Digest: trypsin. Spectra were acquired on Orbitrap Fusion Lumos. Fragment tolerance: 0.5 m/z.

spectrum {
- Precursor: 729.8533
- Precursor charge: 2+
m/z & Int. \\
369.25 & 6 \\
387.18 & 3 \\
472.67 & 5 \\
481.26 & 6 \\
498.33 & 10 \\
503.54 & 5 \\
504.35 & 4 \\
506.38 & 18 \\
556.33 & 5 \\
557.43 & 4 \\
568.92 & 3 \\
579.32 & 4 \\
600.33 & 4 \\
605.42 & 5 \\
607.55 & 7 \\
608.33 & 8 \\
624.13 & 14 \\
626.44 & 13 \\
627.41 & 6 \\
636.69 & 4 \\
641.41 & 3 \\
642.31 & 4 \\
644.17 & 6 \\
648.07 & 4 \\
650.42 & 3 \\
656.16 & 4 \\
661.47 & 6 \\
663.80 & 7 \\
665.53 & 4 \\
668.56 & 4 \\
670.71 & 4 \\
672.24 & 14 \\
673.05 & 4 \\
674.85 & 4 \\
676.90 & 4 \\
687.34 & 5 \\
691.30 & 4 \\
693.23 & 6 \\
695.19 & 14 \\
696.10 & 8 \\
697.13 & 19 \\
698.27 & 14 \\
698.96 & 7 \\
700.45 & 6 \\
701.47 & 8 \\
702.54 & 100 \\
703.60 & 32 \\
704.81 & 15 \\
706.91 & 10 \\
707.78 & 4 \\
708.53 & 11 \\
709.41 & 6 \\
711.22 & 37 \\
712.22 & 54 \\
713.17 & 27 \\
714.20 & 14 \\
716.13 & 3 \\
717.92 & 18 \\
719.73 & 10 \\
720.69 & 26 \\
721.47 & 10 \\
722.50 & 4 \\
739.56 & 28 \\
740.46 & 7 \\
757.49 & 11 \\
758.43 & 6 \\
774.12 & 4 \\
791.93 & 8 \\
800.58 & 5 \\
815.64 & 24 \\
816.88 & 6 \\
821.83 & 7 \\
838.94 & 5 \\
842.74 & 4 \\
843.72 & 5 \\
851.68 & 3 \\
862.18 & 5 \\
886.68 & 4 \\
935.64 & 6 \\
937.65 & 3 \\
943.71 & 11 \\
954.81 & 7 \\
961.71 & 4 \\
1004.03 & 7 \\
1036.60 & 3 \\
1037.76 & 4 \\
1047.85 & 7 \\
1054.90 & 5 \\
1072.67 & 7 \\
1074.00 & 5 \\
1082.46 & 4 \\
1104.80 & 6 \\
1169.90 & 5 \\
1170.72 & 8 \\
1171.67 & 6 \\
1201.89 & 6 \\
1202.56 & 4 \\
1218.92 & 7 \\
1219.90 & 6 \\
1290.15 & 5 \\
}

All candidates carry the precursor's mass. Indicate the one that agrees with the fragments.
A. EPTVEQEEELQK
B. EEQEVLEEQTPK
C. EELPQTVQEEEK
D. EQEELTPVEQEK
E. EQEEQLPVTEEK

The peptide is EQEEQLPVTEEK (E).

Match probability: 99%
Labelled peaks: 506.38 [y4], 605.42 [y5], 702.54 [y6], 815.64 [y7], 943.71 [y8], 1072.67 [y9], 757.49 [b6], 369.25 [b3-H2O], 498.33 [b4-H2O], 626.44 [b5-H2O], 739.56 [b6-H2O], 935.64 [b8-H2O], 1036.60 [b9-H2O], 703.60 [y6 M+1], 758.43 [b6 M+1]